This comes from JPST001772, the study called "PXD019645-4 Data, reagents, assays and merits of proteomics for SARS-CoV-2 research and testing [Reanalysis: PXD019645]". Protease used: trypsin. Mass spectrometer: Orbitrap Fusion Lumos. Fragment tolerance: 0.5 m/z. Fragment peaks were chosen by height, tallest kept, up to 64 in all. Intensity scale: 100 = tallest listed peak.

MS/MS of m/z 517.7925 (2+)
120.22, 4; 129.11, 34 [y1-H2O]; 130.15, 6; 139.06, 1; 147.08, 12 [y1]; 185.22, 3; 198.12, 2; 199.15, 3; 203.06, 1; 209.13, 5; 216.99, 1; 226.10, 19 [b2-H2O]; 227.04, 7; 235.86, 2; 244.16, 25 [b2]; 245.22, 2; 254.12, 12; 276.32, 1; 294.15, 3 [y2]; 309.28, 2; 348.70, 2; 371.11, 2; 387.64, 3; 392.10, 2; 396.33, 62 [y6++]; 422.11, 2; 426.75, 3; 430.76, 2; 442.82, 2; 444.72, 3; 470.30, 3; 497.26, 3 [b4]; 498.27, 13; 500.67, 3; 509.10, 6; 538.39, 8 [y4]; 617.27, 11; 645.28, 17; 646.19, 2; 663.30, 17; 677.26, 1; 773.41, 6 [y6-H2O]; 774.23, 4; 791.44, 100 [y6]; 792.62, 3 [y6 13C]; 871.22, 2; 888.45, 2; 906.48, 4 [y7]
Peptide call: KDPRPFFK
How sure: 99%
Runners-up: none found
Mods: none; Chemical formula: C50H75N13O11; Calculated mass: 1033.5709 Da; Error: -0.4 ppm